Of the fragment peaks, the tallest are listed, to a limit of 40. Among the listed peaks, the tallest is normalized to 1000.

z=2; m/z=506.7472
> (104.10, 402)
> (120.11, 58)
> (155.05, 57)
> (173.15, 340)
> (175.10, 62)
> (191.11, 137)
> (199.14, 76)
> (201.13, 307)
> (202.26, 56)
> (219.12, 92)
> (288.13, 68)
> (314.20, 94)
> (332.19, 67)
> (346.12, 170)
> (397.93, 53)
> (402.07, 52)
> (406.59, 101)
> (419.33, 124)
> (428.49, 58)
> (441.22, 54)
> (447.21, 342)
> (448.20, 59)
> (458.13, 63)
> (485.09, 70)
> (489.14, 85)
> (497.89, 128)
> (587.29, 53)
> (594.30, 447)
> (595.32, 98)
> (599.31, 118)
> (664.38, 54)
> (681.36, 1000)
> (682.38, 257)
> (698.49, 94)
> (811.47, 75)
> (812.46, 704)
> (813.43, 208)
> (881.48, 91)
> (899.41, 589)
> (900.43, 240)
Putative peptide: LSMSFTGNR
Est. probability: 99%
Other possibilities: none found
Modifications: none | Molecular formula: C42H69N13O14S | Monoisotopic mass: 1011.4808 Da | Mass error: -0.9 ppm | Bonds covered: 7 of 8 | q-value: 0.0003 | Protein's organism: Ruminiclostridium cellulolyticum | Measured neutral mass: 1011.480 Da
Ion assignments: 104.10 = M immonium, 120.11 = F immonium, 173.15 = a2, 175.10 = y1, 201.13 = b2, 314.20 = b3-H2O, 332.19 = b3, 346.12 = y3, 406.59 = y7²⁺, 419.33 = b4, 441.22 = y8-H2O²⁺, 447.21 = y4, 448.20 = y4 iso1, 497.89 = parent-H2O²⁺, 594.30 = y5, 595.32 = y5 iso1, 664.38 = y6-NH3, 681.36 = y6, 682.38 = y6 iso1, 812.46 = y7, 813.43 = y7 iso1, 881.48 = y8-H2O, 899.41 = y8, 900.43 = y8 iso1

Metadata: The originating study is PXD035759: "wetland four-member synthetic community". The digesting enzyme was trypsin. The spectra come from LTQ Orbitrap Elite, and fragmentation was by HCD. Fragment masses are of low resolution, good to about 0.5 m/z.